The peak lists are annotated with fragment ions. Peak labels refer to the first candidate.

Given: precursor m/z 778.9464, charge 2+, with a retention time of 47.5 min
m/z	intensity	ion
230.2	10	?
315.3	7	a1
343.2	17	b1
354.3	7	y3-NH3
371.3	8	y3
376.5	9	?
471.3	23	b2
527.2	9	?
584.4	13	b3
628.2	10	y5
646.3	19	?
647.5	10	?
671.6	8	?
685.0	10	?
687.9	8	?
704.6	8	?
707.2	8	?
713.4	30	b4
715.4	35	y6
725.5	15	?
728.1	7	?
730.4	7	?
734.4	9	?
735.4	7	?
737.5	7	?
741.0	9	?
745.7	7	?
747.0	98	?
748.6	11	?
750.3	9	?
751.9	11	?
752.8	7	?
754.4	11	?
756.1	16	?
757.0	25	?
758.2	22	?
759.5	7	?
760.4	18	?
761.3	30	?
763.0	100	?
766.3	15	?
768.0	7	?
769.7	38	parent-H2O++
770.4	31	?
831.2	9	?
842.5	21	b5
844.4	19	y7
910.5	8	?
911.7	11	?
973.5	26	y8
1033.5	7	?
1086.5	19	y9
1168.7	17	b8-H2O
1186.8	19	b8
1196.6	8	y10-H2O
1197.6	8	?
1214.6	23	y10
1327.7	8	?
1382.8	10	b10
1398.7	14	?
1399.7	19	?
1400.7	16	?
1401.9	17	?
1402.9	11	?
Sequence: (tmt)-LQIEESSK(ac)PVR (0.99)
Molecular formula: C65[13C]4H118N17[15N]O22
Theoretical neutral mass: 1555.8773 Da
Precursor mass error: +0.6 ppm
Cleavages seen: 8 of 10
Protein match: General transcription factor IIF subunit 2 (GTF2F2, P13984)
Protein positions: 130-140
Neutral mass: 1555.878 Da
Order not shown by the fragments: S7-K8, P9-V10

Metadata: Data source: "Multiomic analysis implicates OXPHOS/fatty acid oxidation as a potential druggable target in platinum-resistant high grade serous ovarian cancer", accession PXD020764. Sampled organism(s): Homo sapiens. Sample details: material: cells; health: high grade serous ovarian cancer; extract: acetyl-lysine peptide enrichment (acetylome); multiplexed conditions: cell line pairs (platinum-sensitive and resistant), carboplatin 8 h, 24 h or vehicle, plus bridge channel. Proteolysis: trypsin. For these measurements the instrument was Orbitrap Fusion and fragmentation was done by CID. Fragment tolerance: 0.5 m/z.